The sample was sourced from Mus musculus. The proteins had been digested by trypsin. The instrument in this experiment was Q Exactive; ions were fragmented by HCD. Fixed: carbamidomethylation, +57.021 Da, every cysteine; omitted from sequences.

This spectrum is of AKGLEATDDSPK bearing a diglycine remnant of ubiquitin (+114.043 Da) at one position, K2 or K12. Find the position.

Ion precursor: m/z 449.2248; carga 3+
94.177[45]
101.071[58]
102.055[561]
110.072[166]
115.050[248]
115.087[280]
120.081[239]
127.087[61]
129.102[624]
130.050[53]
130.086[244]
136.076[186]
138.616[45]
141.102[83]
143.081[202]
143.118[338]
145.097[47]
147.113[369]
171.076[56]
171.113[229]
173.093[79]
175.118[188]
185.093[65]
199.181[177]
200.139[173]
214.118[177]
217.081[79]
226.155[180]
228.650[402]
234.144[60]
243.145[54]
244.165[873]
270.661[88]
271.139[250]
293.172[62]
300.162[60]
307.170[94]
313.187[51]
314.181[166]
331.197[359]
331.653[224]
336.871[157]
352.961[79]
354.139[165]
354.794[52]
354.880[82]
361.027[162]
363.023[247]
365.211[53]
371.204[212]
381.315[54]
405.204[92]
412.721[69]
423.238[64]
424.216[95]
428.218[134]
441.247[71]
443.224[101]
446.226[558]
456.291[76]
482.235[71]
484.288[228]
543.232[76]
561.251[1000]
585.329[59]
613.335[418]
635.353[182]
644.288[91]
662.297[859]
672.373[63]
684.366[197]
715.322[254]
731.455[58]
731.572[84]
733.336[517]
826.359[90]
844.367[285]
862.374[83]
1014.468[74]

The site turns out to be K2: AK[GG]GLEATDDSPK. On the basis of y2 at 244.165, y5 at 561.251 and y6 at 662.297, the site that fits is K2, not K12.

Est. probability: 0.99
Peak assignments: 102.055 (imm(E)), 129.102 (y1-H2O), 130.086 (y1-NH3), 143.118 (int(GL-CO)), 145.097 (int(AT-CO)), 147.113 (y1), 171.113 (int(GL)), 173.093 (int(AT)), 185.093 (int(SP)), 217.081 (int(TD)), 226.155 (y2-H2O), 244.165 (y2), 307.170 (b5++), 313.187 (y3-H2O), 314.181 (b2), 331.197 (y3), 331.653 (y6++), 371.204 (b3), 428.218 (y4-H2O), 443.224 (p-H2O+++), 446.226 (y4), 456.291 (a4), 484.288 (b4), 561.251 (y5), 613.335 (b5), 644.288 (y6-H2O), 662.297 (y6), 684.366 (b6), 715.322 (y7-H2O), 733.336 (y7), 844.367 (y8-H2O), 862.374 (y8), 1014.468 (y10-H2O)